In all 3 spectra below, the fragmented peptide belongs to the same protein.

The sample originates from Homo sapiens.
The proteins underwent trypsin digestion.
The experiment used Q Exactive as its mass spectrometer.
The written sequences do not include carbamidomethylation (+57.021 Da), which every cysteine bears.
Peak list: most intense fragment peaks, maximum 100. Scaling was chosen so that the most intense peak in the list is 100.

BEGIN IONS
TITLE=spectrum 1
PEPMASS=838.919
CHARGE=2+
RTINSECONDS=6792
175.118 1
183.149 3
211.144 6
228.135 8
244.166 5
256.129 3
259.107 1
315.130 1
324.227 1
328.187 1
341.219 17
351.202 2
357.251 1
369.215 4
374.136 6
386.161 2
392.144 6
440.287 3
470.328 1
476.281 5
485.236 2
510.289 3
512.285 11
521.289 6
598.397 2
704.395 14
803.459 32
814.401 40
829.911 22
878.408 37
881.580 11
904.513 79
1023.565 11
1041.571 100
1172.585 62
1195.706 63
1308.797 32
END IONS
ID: EFDLMHTVVESLTR (confidence 0.99)
Peaks accounted for:
y1	175.118
b2-H2O	259.107
int VVE	328.187
b3-H2O	374.136
b3	392.144
y4	476.281
y9-H2O(2+)	512.285
y9(2+)	521.289
y6	704.395
y7	803.459
p-H2O(2+)	829.911
y8	904.513
y9-H2O	1023.565
y9	1041.571

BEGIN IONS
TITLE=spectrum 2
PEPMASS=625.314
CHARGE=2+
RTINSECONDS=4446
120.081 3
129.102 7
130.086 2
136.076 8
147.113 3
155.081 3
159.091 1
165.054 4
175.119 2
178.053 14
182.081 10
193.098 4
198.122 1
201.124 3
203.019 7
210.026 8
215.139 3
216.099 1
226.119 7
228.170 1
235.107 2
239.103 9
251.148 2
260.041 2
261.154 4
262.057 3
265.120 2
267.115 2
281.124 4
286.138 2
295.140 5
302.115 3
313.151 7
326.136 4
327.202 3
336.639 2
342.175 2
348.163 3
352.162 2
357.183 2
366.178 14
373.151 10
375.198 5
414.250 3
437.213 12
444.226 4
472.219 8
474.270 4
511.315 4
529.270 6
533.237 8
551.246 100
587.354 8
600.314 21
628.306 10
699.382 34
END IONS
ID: VKWDAVPGASGY (confidence 0.99)
Peaks accounted for:
Imm-Y	136.076
int PG	155.081
Imm-W	159.091
y1	182.081
int GAS	216.099
int PGA	226.119
b2	228.170
y2	239.103
int DAV	286.138
int WD	302.115
int PGAS	313.151
y3	326.136
int WDA	373.151
b3	414.250
int WDAV	472.219
y6-H2O	533.237
y6	551.246
b5	600.314
b6	699.382

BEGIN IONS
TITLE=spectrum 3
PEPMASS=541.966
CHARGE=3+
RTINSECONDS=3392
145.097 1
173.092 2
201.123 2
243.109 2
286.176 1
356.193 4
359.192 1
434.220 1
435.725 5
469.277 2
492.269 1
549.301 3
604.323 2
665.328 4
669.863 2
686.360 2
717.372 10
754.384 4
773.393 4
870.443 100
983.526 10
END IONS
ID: TAILNQIPSHSSSIR (confidence 0.99)
Peaks accounted for:
a2	145.097
b2	173.092
int SI	201.123
int NQ	243.109
b3	286.176
int LNQ	356.193
y8(2+)	435.725
int ILNQ	469.277
y9(2+)	492.269
y5	549.301
y12(2+)	669.863
y6	686.360
y7	773.393
y8	870.443
y9	983.526

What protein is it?
Collagen alpha-1(XIV) chain (COL14A1, Q05707).